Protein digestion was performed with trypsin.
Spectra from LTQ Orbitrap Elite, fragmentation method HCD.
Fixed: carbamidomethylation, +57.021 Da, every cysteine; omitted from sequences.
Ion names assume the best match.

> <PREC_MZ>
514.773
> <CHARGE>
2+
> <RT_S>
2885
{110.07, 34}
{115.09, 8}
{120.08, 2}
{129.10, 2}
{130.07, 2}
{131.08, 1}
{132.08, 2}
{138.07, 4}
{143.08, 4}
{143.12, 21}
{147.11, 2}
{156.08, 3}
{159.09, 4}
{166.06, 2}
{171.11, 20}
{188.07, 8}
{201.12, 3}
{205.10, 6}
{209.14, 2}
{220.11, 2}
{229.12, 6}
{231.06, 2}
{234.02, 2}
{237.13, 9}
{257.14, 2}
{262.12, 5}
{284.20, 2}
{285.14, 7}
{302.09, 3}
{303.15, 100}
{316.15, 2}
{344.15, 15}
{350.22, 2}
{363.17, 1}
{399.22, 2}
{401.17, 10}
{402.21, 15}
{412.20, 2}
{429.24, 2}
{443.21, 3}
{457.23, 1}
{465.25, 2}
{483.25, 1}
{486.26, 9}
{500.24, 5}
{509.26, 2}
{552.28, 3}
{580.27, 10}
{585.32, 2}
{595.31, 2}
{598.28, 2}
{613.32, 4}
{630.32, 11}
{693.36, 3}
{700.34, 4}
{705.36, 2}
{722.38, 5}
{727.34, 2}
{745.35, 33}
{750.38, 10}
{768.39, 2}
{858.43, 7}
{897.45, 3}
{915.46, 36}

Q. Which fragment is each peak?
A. y2+ = 303.15, y3+ = 402.21, y5+ = 630.32, y6+ = 745.35, y7+ = 858.43, y8+ = 915.46, b2+ = 171.11, b3+ = 284.20, b4+ = 399.22, y2-H2O+ = 285.14, y6-H2O+ = 727.34, y8-H2O+ = 897.45, a2+ = 143.12, int. ID-CO = 201.12, int. VH-CO = 209.14, int. ID = 229.12, int. DD = 231.06, int. VH = 237.13, int. IDD = 344.15, int. LVH = 350.22, int. GIDD = 401.17, int. DDLV = 443.21, int. IDDL = 457.23, int. DLVH = 465.25, imm(H) = 110.07, imm(F) = 120.08

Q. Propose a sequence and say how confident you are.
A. LGIDDLVHF [confident]

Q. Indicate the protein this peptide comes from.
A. ATP-dependent RNA helicase DHX15 (DHX15, O43143), residues 517 to 525.

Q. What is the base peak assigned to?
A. m/z 303.15 is identified as y2+, representing the last 2 residues (HF), charge 1+.

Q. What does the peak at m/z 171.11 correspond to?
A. m/z 171.11 is assigned as b2+, that is, the first 2 residues (LG), charge 1+.

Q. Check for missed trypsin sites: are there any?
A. None present.